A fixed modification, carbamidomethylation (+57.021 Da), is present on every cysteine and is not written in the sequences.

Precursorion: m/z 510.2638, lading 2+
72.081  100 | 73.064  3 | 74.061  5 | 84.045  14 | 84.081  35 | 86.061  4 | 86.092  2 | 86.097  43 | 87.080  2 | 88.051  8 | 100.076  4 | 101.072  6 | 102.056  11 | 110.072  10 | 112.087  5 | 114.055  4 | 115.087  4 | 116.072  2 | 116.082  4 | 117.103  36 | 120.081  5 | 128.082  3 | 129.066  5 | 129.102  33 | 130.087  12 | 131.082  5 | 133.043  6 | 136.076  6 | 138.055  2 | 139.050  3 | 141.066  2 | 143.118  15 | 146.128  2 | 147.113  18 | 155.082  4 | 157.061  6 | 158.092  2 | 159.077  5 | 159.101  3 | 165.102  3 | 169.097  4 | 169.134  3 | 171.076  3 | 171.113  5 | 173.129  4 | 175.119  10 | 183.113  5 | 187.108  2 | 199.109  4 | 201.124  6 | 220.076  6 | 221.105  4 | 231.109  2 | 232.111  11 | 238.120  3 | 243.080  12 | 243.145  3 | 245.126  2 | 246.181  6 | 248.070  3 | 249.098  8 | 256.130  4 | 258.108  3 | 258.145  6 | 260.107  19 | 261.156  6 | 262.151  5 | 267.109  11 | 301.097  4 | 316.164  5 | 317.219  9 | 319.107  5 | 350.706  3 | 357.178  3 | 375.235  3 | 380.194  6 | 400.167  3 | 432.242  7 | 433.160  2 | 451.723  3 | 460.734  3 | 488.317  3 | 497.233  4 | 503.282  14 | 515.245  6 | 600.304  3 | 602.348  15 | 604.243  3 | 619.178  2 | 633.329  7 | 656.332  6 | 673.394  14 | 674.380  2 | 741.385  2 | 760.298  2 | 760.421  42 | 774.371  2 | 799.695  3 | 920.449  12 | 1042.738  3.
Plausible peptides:
#1 VCSAVADAVK - 99%
PTMs: only the fixed ones
Molecular formula: C42H74N12O15S
Calculated monoisotopic mass: 1018.5117 Da
Matched intensity: 48%
Backbone bonds with an ion: 9 of 9
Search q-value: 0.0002
Protein's organism: Anaerostipes caccae
Measured neutral mass: 1018.513 Da
Peaks accounted for: imm V 72.081, imm K-NH3 84.081, y1-H2O 129.102, y1-NH3 130.087, imm C(cam) 133.043, y1 147.113, a2 232.111, y2 246.181, internal ADA 258.108, internal SAV 258.145, b2 260.107, internal CSA-H2O 301.097, y3 317.219, internal CSA 319.107, internal AVAD 357.178, b4-H2O 400.167, y4 432.242, y9-H2O(2+) 451.723, y9(2+) 460.734, y5 503.282, y6 602.348, y7 673.394, y8 760.421, y9 920.449

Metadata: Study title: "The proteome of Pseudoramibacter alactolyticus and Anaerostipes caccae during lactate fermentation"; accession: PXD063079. The study's record names Anaerostipes caccae and Pseudoramibacter alactolyticus. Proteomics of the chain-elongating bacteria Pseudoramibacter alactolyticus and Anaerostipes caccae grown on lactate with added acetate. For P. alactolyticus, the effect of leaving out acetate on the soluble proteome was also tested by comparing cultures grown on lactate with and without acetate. Mid-exponential cell pellets lysed by bead beating in deoxycholate/B-PER, TCA precipitation, reduction/alkylation, trypsin digestion, C18 tip cleanup; label-free nanoLC-MS/MS on Q Exactive, C18, positive mode, Top10 DDA. The sample: material: cells; time: mid-exponential phase. Digestion of the proteins employed trypsin. Instrument and fragmentation method: Q Exactive, HCD.